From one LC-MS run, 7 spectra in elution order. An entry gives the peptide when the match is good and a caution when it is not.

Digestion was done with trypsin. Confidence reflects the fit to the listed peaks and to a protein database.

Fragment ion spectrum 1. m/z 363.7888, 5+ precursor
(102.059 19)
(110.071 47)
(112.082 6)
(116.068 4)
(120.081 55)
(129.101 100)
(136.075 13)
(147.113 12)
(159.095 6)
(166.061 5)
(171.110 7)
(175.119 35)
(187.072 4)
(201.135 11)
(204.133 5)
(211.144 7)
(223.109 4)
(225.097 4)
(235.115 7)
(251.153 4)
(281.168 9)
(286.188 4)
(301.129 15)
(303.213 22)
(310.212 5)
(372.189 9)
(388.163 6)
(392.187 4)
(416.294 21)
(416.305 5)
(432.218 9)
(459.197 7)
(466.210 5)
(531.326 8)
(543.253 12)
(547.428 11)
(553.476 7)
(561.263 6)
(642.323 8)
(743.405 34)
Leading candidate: SYHAASQQAKPDDLKR (75%) or SYHAASQQAKPDDIKR (15%)
The sequence fits with Ile and with Leu.
Neutral mass: 1813.908 Da
Ions assigned, assuming the first: imm(H) 110.071; imm(Y) 136.075; y1+ 175.119; a2+ 223.109; y2-NH3+ 286.188; y2+ 303.213; b3+ 388.163; y3+ 416.294; b4+ 459.197; y4+ 531.326; y6+ 743.405

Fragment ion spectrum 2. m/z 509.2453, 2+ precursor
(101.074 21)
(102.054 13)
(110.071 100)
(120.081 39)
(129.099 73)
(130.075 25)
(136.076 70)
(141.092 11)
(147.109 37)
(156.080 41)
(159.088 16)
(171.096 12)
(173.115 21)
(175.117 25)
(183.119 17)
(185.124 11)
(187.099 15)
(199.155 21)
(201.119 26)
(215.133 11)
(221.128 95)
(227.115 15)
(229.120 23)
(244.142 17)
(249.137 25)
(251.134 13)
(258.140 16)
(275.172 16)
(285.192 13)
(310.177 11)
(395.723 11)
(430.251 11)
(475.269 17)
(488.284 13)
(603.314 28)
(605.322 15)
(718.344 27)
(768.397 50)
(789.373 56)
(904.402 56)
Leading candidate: LDADDEALR (99%)
Formula: C41H68N12O18 | Theoretical neutral mass: 1016.4775 Da | Matched intensity: 21% | Neutral mass: 1016.476 Da
Ions assigned: imm(E) 102.054; y1+ 175.117; b2+ 229.120; y4+ 488.284; y5+ 603.314; y6+ 718.344; y7+ 789.373; y8+ 904.402

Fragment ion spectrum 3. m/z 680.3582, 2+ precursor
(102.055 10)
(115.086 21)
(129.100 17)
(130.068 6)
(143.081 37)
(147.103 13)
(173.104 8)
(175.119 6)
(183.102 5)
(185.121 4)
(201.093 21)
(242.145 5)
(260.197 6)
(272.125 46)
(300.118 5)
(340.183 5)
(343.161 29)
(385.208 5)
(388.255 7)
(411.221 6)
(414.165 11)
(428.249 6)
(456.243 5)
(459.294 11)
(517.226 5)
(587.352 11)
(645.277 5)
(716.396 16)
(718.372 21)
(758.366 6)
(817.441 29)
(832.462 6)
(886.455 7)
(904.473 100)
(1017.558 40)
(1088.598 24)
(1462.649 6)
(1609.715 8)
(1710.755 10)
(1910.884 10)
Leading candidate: AAEALSTEQAQIK (99%)
Formula: C57H98N16O22 | Theoretical neutral mass: 1358.7042 Da | Matched intensity: 68% | Neutral mass: 1358.702 Da
Ions assigned: imm(E) 102.055; a2+ 115.086; b2+ 143.081; y2+ 260.197; b3+ 272.125; b4+ 343.161; internal AEAL 385.208; y3+ 388.255; a5+ 428.249; b5+ 456.243; y4+ 459.294; y5+ 587.352; y6+ 716.396; y7+ 817.441; y8-H2O+ 886.455; y8+ 904.473; y9+ 1017.558; y10+ 1088.598

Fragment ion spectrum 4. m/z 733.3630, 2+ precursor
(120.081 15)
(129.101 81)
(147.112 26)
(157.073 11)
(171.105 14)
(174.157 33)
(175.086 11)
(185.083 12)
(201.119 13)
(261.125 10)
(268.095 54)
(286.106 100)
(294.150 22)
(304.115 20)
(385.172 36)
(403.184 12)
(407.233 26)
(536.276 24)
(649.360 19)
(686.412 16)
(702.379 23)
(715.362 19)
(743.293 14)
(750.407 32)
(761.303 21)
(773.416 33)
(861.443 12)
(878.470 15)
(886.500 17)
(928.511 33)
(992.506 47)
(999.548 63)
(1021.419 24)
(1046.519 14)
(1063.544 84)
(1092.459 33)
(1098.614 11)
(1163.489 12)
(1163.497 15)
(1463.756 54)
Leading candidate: DSTVANQTLELM[+15.9949]K (99%)
Formula: C60H104N16O24S | Theoretical neutral mass: 1464.7130 Da | Matched intensity: 62% | Neutral mass: 1464.711 Da
Ions assigned: y1-H2O+ 129.101; y1+ 147.112; internal LM[+15.9949] 261.125; b3-H2O+ 286.106; y2+ 294.150; b3+ 304.115; b4-H2O+ 385.172; b4+ 403.184; y3+ 407.233; y4+ 536.276; y5+ 649.360; y6-CH4SO+ 686.412; y6+ 750.407; y7-NH3+ 861.443; y7+ 878.470; y8-CH4SO+ 928.511; y8+ 992.506; y9-CH4SO+ 999.548; y9-NH3+ 1046.519; y9+ 1063.544; y10-CH4SO+ 1098.614

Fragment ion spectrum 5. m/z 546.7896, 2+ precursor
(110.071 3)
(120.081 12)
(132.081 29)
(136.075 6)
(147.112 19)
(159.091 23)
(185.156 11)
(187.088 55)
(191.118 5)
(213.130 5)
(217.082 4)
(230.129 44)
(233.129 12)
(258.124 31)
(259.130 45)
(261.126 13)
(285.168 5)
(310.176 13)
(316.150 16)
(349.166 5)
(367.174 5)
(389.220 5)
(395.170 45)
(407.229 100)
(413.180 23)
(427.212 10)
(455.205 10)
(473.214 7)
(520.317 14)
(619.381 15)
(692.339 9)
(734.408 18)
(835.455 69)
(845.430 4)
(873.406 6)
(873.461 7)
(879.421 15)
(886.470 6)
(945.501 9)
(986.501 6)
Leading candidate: AWTDVLPYK (99%)
Formula: C53H77N11O14 | Theoretical neutral mass: 1091.5651 Da | Matched intensity: 51% | Neutral mass: 1091.565 Da
Ions assigned: imm(Y) 136.075; y1+ 147.112; imm(W) 159.091; internal TD 217.082; a2+ 230.129; b2+ 258.124; y2+ 310.176; internal TDV 316.150; y3-H2O+ 389.220; y3+ 407.229; y4+ 520.317; y5+ 619.381; y6+ 734.408; y7+ 835.455

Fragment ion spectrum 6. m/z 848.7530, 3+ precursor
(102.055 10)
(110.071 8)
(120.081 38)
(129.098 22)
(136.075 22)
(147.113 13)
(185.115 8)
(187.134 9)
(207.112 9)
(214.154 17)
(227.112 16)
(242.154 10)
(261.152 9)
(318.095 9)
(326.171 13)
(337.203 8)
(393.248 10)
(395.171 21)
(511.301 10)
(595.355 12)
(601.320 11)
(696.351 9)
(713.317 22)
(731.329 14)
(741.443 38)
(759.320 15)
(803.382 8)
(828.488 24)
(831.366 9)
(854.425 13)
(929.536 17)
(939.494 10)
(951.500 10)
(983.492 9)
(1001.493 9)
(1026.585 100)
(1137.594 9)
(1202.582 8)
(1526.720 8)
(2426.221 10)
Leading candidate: QLPEVTEGFASDDEPTSPAELLAK (90%)
Formula: C111H174N26O42 | Theoretical neutral mass: 2543.2279 Da | Matched intensity: 54% | Neutral mass: 2543.237 Da
Ions assigned: imm(E) 102.055; imm(F) 120.081; y1+ 147.113; a2+ 214.154; b2+ 242.154; internal SDD 318.095; internal PEV 326.171; y7+ 741.443; y8+ 828.488; b8+ 854.425; y9+ 929.536; b9-H2O+ 983.492; b9+ 1001.493; y10+ 1026.585; y11-H2O+ 1137.594; y15-NH3+ 1526.720

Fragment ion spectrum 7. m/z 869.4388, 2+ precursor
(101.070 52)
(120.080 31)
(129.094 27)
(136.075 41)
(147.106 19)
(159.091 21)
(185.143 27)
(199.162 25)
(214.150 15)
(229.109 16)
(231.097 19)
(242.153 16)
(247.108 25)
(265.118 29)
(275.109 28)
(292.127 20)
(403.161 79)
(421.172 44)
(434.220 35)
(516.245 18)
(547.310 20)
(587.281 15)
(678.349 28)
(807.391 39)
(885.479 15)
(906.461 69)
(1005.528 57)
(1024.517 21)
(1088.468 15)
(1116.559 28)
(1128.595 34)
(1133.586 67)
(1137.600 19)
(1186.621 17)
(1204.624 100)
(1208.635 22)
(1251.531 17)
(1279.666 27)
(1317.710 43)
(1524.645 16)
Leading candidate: EYQLAQVVEMLTGEK (99%)
Formula: C76H124N18O26S | Theoretical neutral mass: 1736.8655 Da | Matched intensity: 64% | Neutral mass: 1736.863 Da
Ions assigned: imm(Q) 101.070; imm(Y) 136.075; a2+ 265.118; internal YQ 292.127; b3-H2O+ 403.161; b3+ 421.172; y4+ 434.220; b4-H2O+ 516.245; y5+ 547.310; b5-H2O+ 587.281; y6+ 678.349; y7+ 807.391; y8+ 906.461; y9+ 1005.528; y10-NH3+ 1116.559; y10+ 1133.586; y11-H2O+ 1186.621; y11+ 1204.624; y12+ 1317.710